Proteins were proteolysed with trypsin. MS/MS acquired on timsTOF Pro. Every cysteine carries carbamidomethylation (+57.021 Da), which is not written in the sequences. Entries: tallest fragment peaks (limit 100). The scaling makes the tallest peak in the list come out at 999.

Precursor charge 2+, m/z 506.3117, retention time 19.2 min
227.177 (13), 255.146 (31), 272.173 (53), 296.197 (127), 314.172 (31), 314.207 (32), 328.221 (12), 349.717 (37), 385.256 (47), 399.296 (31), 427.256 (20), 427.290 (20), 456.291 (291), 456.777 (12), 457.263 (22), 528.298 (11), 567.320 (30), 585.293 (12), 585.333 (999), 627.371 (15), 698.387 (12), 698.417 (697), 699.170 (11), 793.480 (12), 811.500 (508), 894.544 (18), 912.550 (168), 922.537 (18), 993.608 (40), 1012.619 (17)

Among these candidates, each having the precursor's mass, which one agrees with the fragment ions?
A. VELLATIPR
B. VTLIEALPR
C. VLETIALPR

B fits best.

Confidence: secure
Assignments: 585.333 [y5] | 698.417 [y6] | 811.500 [y7] | 456.291 [y4] | 912.550 [y8] | 296.197 [b3-H2O] | 272.173 [y2] | 385.256 [y3] | 349.717 [y6(2+)] | 314.207 [b3] | 314.172 [internal IEA] | 399.296 [a4] | 255.146 [y2-NH3] | 567.320 [y5-H2O] | 457.263 [internal TLIE] | 427.256 [internal LIEA] | 427.290 [b4] | 894.544 [y8-H2O] | 627.371 [b6] | 227.177 [internal LI] | 456.777 [y8(2+)] | 328.221 [internal TLI]